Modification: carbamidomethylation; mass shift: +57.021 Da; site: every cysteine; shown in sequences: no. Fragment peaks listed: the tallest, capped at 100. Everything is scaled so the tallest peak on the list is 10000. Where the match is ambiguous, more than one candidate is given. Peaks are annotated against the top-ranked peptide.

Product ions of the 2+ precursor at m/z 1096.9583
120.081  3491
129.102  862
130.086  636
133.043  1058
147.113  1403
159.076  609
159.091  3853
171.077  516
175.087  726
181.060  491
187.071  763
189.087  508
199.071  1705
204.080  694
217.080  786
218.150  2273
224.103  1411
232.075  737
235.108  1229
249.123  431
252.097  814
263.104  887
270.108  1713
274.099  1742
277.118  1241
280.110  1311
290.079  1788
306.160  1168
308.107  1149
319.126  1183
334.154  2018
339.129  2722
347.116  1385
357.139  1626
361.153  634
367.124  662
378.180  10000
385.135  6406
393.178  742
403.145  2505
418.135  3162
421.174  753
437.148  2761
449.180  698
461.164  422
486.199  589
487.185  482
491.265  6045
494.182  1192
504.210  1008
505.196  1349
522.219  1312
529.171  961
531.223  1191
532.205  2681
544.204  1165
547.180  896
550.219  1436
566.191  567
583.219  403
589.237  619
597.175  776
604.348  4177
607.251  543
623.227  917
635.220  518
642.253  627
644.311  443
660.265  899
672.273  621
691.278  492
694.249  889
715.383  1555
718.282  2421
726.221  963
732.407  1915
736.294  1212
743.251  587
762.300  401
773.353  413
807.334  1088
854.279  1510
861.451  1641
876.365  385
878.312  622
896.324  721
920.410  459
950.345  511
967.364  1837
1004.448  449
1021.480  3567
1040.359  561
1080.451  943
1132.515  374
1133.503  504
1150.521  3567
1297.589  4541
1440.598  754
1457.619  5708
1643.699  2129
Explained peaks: 378.180 y3; 385.135 b4-18; 491.265 y4; 1457.619 y11; 1297.589 y10; 604.348 y5; 159.091 imm(W); 1021.480 y8; 1150.521 y9; 120.081 imm(F); 437.148 int. CFE; 532.205 b5-18; 403.145 b4; 718.282 b6-18; 218.150 y2; 1643.699 y12; 334.154 int. FW; 732.407 y6; 290.079 int. EC; 270.108 b3-18; 199.071 b2-18; 861.451 y7; 715.383 y6-17; 550.219 b5; 147.113 y1; 347.116 int. WC; 522.219 a5; 280.110 int. CF-28; 277.118 int. FE; 235.108 int. DF-28; 736.294 b6; 494.182 int. FWC; 531.223 int. CEQL; 306.160 int. FW-28; 308.107 int. CF; 133.043 imm(C(cam)); 623.227 int. WCFE; 547.180 int. ECEQ; 263.104 int. DF; 129.102 y1-18; 217.080 b2; 597.175 int. CFEC; 187.071 int. AD; 1440.598 y11-17; 421.174 int. SADF; 232.075 int. CA; 896.324 b7; 449.180 int. DFW; 204.080 int. CA-28; 130.086 y1-17; 361.153 y3-17; 878.312 b7-18; 159.076 int. SA; 566.191 int. FECE; 189.087 a2; 1133.503 y9-17; 1004.448 y8-17; 249.123 int. FE-28; 1132.515 y9-18
Candidate: ESADFWCFECEQLLCAK (99%)
PTMs: only the fixed ones
Theoretical neutral mass: 2191.9013 Da
Precursor mass error: +0.3 ppm
Bonds covered: 14 of 16

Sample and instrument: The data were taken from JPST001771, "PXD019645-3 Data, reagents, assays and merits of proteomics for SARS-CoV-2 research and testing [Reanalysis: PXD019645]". Proteolysis was carried out with trypsin. Note that the instrument was Orbitrap Fusion Lumos.